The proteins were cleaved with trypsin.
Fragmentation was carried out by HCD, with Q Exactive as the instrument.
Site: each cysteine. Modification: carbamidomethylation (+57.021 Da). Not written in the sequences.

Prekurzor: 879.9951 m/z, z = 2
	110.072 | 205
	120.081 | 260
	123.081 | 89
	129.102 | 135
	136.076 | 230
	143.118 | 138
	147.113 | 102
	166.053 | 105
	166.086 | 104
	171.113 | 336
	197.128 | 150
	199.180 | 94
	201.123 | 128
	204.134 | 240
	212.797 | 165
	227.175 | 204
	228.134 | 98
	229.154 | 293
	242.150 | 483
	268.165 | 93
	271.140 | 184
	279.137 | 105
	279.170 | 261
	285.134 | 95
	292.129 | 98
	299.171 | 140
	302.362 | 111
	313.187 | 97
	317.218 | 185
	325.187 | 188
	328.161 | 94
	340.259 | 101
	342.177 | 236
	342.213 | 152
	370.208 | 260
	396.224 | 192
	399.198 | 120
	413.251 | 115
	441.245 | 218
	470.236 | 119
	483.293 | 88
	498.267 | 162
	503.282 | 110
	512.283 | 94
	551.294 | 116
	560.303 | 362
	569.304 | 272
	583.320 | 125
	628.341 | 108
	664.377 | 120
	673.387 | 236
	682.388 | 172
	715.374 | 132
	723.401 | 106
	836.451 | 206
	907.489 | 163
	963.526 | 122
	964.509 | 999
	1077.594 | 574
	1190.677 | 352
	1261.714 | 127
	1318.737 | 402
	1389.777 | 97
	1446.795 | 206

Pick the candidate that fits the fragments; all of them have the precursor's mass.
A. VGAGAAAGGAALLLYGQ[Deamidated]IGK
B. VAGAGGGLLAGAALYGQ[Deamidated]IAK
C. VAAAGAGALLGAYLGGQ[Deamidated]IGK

C, that is, VAAAGAGALLGAYLGGQ[Deamidated]IGK. A count of matched b and y ions gives 7 for A, 6 for B and 23 for C.

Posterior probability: 98%
Fragment assignments: y_1-H2O = 129.102; Y immonium = 136.076; a_2 = 143.118; y_1 = 147.113; b_2 = 171.113; int(LL-CO) = 199.180; y_2 = 204.134; int(LL) = 227.175; int(LGG) = 228.134; b_3 = 242.150; int(AAAG) = 271.140; int(GAY) = 292.129; b_4 = 313.187; y_3 = 317.218; a_5 = 342.213; b_5 = 370.208; a_6 = 413.251; b_6 = 441.245; b_7 = 498.267; y_5 = 503.282; b_8-H2O = 551.294; y_6 = 560.303; b_8 = 569.304; b_9-H2O = 664.377; y_7 = 673.387; b_9 = 682.388; y_8 = 836.451; y_9 = 907.489; y_10 = 964.509; y_11 = 1077.594; y_12 = 1190.677; y_13 = 1261.714; y_14 = 1318.737; y_15 = 1389.777; y_16 = 1446.795